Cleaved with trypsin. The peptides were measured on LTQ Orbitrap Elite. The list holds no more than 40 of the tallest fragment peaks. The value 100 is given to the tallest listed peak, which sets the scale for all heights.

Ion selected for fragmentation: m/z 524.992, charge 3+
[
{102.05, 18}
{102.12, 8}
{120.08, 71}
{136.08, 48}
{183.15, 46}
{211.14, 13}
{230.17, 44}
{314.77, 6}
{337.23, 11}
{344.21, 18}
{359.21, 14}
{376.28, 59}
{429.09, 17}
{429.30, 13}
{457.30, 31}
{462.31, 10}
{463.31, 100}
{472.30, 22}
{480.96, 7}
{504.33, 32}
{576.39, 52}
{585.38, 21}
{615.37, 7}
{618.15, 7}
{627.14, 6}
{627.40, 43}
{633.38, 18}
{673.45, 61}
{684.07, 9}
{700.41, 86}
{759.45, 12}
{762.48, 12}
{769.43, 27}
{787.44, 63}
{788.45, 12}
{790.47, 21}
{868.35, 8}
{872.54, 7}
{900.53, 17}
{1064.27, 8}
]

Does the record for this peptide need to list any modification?
Yes, as follows: a TMT 6/10/11-plex tag on the N-terminus and a TMT 6/10/11-plex tag on K10.

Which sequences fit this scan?
(+229.16)-ELLDSLPLSK(+229.16) - 0.99

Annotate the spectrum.
- 376.28: y1 +K(+229.16)
- 463.31: y2 +S
- 576.39: y3 +L
- 673.45: y4 +P
- 337.23: y4 2+
- 359.21: b1 +(+229.16)-E
- 472.30: b2 +L
- 585.38: b3 +L
- 700.41: b4 +D
- 787.44: b5 +S
- 769.43: b5-H2O
- 183.15: internal-LP-CO
- 211.14: internal-LP
- 102.05: E immonium
- 230.17: intact tag

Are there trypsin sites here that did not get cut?
No site was missed.